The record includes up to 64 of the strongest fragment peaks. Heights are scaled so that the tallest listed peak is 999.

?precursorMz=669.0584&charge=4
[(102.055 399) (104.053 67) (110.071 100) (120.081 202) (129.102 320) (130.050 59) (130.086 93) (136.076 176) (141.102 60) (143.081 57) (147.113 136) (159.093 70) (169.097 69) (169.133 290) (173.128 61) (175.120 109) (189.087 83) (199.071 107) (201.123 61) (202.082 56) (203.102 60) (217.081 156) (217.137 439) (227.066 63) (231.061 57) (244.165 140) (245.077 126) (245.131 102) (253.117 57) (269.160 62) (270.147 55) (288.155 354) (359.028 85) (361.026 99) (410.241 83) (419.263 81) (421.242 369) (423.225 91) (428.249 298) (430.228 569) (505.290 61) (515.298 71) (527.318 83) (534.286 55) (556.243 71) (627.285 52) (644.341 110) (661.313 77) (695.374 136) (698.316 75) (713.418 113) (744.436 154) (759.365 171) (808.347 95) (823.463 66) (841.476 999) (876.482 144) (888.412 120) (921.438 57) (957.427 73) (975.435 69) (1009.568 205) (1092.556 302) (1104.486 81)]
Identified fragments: 147.113 [y1], 419.263 [y4], 534.286 [y5], 744.436 [y7], 841.476 [y8], 421.242 [y8^2+], 1009.568 [y10], 505.290 [y10^2+], 515.298 [b4], 644.341 [b5], 759.365 [b6], 888.412 [b7], 975.435 [b8], 1104.486 [b9], 129.102 [y1-18], 130.086 [y1-17], 823.463 [y8-18], 957.427 [b8-18], 423.225 [internal-PPLD], 102.055 [Imm-E], 159.093 [Imm-W]
Candidate sequences:
1) KWSLEDESEEDDSNPAPPLDSGKK	near certain
Elemental formula: C113H173N29O46
Error: -1.7 ppm
Share of listed intensity explained: 41%
Bond coverage: 12 of 23
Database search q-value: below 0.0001
Observed mass: 2672.204 Da

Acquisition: The sample comes from Drosophila melanogaster. Enzymatic digestion was performed using trypsin. Acquired on Q Exactive with HCD.